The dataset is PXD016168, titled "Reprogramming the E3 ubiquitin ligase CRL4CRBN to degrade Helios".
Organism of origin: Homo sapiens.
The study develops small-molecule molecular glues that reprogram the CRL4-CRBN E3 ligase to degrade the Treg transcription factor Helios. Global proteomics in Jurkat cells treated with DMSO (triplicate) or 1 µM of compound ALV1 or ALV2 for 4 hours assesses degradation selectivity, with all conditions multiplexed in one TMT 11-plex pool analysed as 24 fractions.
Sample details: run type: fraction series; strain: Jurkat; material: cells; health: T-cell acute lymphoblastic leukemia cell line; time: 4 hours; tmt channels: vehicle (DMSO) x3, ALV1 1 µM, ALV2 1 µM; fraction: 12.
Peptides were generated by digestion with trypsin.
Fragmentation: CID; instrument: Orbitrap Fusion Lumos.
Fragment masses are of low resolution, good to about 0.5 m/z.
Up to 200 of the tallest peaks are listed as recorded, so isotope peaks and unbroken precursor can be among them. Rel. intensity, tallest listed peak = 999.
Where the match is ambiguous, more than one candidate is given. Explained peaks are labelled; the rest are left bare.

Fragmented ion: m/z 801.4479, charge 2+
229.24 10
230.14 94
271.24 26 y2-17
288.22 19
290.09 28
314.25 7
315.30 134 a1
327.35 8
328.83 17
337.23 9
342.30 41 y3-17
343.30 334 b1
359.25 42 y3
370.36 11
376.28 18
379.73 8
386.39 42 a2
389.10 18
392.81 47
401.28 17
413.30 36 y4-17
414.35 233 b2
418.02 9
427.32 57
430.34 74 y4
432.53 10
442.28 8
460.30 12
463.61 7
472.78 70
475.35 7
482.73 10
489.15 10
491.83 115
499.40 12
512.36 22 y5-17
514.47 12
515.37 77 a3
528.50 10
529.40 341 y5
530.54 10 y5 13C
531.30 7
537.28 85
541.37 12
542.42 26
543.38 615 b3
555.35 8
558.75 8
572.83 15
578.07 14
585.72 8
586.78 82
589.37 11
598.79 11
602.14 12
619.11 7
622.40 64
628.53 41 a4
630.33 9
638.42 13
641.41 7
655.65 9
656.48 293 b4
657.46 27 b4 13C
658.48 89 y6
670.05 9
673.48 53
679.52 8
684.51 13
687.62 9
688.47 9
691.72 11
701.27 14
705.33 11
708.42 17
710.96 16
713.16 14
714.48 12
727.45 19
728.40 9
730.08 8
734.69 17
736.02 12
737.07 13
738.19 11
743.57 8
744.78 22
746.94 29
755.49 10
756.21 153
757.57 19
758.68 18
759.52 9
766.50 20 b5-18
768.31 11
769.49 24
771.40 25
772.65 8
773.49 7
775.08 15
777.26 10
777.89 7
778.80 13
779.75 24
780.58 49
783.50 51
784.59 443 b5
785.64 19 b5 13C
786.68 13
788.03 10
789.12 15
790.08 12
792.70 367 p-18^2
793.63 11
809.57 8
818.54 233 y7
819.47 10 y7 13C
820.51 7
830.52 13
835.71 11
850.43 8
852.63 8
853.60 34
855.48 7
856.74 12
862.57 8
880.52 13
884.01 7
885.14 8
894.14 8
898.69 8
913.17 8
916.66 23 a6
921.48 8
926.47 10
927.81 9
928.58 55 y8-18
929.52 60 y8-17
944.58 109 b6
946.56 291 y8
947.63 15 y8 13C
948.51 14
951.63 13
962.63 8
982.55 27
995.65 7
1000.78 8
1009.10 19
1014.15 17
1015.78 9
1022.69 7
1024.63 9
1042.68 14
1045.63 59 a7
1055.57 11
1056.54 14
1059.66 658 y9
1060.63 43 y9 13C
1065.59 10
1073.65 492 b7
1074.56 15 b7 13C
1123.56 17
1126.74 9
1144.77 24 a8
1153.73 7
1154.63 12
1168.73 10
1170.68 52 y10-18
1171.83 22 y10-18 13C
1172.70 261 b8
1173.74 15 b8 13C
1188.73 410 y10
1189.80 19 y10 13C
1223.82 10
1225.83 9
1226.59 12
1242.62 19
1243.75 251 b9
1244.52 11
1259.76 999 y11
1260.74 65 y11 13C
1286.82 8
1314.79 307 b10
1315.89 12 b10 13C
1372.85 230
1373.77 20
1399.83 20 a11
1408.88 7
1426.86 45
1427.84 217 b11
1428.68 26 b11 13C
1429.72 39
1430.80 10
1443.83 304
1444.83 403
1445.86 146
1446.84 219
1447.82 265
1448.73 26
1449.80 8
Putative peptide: [+229.1629]-LAELQC[+57.0215]EVAALR
Estimated probability: 0.99
Formula: C66[13C]4H121N18[15N]O21S; Precursor error: +0.2 ppm; Matched intensity: 66%; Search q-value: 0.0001; Protein match: RAS protein activator like-3 (RASAL3, Q86YV0); Taxon: Homo sapiens; Residues the ladder does not order: none